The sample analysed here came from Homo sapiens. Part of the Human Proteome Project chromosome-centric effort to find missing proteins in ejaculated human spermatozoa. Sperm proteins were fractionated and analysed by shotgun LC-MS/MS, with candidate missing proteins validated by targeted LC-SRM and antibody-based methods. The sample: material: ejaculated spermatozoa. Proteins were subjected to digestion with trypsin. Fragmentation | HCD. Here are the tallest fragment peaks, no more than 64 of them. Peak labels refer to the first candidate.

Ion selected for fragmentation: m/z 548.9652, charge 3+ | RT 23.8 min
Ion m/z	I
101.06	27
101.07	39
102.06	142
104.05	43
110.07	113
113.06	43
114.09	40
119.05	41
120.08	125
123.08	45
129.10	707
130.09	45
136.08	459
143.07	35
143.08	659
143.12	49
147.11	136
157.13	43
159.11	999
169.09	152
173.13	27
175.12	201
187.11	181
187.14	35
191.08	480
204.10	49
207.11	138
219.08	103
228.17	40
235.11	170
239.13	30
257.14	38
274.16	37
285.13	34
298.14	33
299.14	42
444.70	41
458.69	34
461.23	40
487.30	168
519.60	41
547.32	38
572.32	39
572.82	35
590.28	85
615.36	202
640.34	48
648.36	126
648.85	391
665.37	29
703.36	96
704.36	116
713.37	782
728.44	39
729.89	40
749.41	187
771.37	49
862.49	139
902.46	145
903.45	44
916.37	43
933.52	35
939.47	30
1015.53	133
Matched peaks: a2+ 159.11, y1-H2O+ 129.10, b12-NH3++ 648.85, b2+ 187.11, y8+ 902.46, imm. E 102.06, y1+ 147.11, y9+ 1015.53, y6+ 703.36, y5+ 590.28, y1-NH3+ 130.09, y4+ 461.23, y13++ 729.89, imm. Q 101.07, y10++ 572.32, b3-H2O+ 298.14, y12++ 665.37
Proposed peptide: SVESVKLAQLEENAK (99%)
Molecular formula: C70H121N19O26 | Bond coverage: 9 of 14 | Protein match: Calcium-binding tyrosine phosphorylation-regulated protein (CABYR, O75952) | Location: 359-373 | Species: Homo sapiens